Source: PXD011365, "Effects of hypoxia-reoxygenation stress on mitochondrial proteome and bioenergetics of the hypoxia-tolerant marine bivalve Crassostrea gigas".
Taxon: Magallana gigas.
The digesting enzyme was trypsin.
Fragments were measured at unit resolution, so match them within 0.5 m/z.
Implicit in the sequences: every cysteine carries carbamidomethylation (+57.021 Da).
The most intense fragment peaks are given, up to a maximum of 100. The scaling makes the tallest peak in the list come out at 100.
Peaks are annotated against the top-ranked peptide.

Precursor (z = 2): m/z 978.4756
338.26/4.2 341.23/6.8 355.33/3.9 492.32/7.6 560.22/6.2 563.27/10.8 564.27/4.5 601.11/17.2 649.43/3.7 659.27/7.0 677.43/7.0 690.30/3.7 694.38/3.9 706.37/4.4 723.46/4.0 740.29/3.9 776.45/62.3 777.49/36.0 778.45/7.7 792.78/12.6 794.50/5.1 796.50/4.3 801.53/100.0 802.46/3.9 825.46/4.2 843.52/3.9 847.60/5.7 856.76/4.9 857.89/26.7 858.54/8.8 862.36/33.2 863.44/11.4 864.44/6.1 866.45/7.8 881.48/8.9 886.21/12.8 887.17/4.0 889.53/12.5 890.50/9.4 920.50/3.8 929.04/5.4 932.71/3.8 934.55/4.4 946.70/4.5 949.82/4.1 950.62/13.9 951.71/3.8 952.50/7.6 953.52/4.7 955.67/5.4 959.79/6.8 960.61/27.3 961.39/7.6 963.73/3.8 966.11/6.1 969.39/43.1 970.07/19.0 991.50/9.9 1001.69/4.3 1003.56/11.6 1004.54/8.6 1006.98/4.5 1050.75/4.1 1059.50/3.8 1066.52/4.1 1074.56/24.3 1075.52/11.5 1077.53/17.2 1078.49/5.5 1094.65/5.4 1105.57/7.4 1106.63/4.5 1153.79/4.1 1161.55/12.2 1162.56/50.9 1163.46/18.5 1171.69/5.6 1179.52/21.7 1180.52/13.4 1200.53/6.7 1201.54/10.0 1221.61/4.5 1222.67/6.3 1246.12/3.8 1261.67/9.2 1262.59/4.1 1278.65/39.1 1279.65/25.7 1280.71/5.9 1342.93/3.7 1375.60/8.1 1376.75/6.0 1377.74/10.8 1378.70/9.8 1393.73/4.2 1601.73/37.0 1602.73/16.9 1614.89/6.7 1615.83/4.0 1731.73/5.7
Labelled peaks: 492.32 y3, 563.27 y4, 694.38 y5, 862.36 y7, 991.50 y8, 1105.57 y9, 1162.56 y10, 1261.67 y11, 1375.60 y12, 1601.73 y14, 801.53 y14^2, 857.89 y15^2, 355.33 b3, 794.50 b7, 1094.65 b10, 1393.73 b13, 338.26 b3-17, 776.45 b7-18, 1077.53 b10-17, 1066.52 a10, 969.39 parent-18^2, 777.49 b7-18 isotope, 863.44 y7 isotope, 1078.49 b10-17 isotope, 1106.63 y9 isotope, 1163.46 y10 isotope, 1602.73 y14 isotope
Shortlist:
1. QLLPENVGNEPAMAWMR (firm)
Formula: C85H134N24O25S2
Matched intensity: 48%
Measured neutral mass: 1954.937 Da